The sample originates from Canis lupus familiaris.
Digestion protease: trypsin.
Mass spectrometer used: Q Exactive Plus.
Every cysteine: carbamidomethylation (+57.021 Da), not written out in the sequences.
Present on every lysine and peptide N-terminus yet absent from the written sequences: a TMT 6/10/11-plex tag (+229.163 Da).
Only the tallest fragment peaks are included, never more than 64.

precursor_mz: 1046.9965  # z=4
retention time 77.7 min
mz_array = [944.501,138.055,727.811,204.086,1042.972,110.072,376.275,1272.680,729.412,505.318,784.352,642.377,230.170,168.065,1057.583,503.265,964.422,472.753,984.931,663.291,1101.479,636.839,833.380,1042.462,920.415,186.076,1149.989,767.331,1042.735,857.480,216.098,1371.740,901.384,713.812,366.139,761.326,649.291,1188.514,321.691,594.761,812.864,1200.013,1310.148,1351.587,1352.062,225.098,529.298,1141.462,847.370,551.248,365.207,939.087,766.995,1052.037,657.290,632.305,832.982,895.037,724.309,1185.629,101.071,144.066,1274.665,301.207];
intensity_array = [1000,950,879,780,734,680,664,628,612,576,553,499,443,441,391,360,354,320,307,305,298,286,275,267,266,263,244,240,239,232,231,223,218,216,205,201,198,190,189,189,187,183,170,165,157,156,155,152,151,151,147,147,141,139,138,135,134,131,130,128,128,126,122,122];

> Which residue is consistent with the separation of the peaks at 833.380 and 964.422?
Gap: 131.042 | Match: methionine (M) | Residue mass: 131.040

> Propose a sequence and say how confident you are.
ASDESNMHSHEIGSQENSEVSSELVSQLSQSHEK - confident

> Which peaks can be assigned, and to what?
imm(Q)	101.071
imm(H)	110.072
SQ internal	216.098
HS internal	225.098
cleaved tag	230.170
b1	301.207
y3(2+)	321.691
y4(2+)	365.207
y1	376.275
y6(2+)	472.753
b3	503.265
y2	505.318
y7(2+)	529.298
b8(2+)	551.248
b9(2+)	594.761
b4	632.305
y9(2+)	636.839
y3	642.377
b10(2+)	663.291
b11(2+)	727.811
y4	729.412
b19(3+)	766.995
b19(3+) isotope	767.331
b12(2+)	784.352
b13(2+)	812.864
b6	833.380
b14-H2O(2+)	847.370
b15(2+)	920.415
y6	944.501
b7	964.422
b16(2+)	984.931
parent-NH3(4+)	1042.735
y17(2+)	1052.037
y7	1057.583
b8	1101.479
b19(2+)	1149.989
y8	1185.629
b9	1188.514
y9	1272.680
y10	1371.740

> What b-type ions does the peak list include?
b1, b3, b4, b6, b7, b8, b9, b10, b11, b12, b13, b15, b16 and b19.

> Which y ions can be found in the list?
y1, y2, y3, y4, y6, y7, y8, y9, y10 and y17.

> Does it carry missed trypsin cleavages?
No, none.